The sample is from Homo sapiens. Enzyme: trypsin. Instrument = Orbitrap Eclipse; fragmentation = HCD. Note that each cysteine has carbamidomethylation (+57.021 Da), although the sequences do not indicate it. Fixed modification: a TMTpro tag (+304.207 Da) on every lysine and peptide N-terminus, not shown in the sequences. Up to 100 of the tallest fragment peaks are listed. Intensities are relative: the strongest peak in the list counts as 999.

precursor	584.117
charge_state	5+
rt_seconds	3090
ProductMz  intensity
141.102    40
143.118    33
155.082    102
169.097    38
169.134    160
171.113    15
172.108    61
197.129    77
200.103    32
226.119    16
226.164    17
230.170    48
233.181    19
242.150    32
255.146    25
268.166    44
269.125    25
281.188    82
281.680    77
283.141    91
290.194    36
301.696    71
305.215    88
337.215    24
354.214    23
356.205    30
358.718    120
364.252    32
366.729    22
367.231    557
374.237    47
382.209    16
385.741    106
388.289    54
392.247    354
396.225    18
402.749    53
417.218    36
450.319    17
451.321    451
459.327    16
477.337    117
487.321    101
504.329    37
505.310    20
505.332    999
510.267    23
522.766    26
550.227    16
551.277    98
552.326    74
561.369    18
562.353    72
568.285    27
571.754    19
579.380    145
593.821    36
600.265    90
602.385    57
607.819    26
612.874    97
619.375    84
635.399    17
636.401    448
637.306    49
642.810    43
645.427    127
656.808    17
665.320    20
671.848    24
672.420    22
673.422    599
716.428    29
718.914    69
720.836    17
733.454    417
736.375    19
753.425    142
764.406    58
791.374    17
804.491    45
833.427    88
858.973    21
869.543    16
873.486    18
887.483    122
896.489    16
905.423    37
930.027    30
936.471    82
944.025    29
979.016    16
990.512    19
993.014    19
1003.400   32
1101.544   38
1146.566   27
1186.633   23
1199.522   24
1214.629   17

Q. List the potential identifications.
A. SLPAPVAQRPDS[+79.9663]PGGGLQAPGQK
Confidence: near certain
Other contenders: n/a

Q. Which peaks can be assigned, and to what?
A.
451.321	y1+ +K
226.164	y1++
579.380	y2+ +Q
290.194	y2++
636.401	y3+ +G
733.454	y4+ +P
367.231	y4++
804.491	y5+ +A
402.749	y5++
392.247	b1+ +S
505.332	b2+ +L
602.385	b3+ +P
673.422	b4+ +A
869.543	b6+ +PV
612.874	b9++ +AQR
718.914	b11++ +PD
936.471	b16++
993.014	b17++ +L
561.369	y2-H2O+
562.353	y2-NH3+
281.680	y2-NH3++
619.375	y3-NH3+
716.428	y4-NH3+
358.718	y4-NH3++
487.321	b2-H2O+
753.425	b12-H3PO4++
858.973	b15-H3PO4++
887.483	b16-H3PO4++
944.025	b17-H3PO4++
364.252	a1+
477.337	a2+
645.427	a4+
141.102	internal PA-CO
143.118	internal VA-CO
155.082	internal PG
169.097	internal PA
169.134	internal PV-CO
171.113	internal VA
172.108	internal AQ-CO
197.129	internal PV
200.103	internal AQ
226.119	internal APG
242.150	internal LQ
268.166	internal APV
269.125	internal PGGG
283.141	internal PGQ
356.205	internal AQR
382.209	internal PGGGL
396.225	internal PVAQ
510.267	internal PGGGLQ
552.326	internal PVAQR
305.215	tag ion

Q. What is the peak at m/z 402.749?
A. What appears at m/z 402.749 is y5++, namely the last 5 residues (APGQK), charge 2+.